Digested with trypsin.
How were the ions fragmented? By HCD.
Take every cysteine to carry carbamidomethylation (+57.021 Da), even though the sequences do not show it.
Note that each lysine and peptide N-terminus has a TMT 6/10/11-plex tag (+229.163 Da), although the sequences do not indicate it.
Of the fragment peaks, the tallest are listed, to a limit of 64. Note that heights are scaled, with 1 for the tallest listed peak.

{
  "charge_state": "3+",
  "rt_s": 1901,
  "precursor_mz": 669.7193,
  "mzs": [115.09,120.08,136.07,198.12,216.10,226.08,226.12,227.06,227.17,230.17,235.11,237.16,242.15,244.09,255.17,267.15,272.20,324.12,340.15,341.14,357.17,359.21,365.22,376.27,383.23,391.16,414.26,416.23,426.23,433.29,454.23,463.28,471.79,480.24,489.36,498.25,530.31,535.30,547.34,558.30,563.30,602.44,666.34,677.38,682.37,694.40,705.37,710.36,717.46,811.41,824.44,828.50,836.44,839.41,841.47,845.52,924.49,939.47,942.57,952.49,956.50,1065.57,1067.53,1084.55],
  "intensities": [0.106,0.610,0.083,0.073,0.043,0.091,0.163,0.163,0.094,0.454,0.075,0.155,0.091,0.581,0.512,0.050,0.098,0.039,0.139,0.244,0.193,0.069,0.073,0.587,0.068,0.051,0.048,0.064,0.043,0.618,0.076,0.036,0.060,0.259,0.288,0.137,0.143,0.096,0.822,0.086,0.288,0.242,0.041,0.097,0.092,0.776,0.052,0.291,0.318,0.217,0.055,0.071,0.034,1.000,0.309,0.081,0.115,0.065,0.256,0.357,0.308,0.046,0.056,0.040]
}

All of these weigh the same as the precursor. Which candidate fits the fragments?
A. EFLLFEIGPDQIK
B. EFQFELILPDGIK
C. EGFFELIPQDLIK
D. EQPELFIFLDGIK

Option C: EGFFELIPQDLIK. Matching the b and y ions to the spectrum gives 3 for A, 3 for B, 14 for C and 3 for D.

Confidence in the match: 99%
Assigned peaks:
120.08	imm. F
230.17	intact tag
341.14	internal-PQD
357.17	internal-QDL
359.21	b1
376.27	y1
414.26	y5-H2O++
416.23	b2
454.23	internal-IPQD
463.28	y6-NH3++
471.79	y6++
489.36	y2
535.30	a3
563.30	b3
602.44	y3
682.37	a4
710.36	b4
717.46	y4
811.41	a5
828.50	y5-NH3
839.41	b5
845.52	y5
924.49	a6
942.57	y6
952.49	b6
1065.57	b7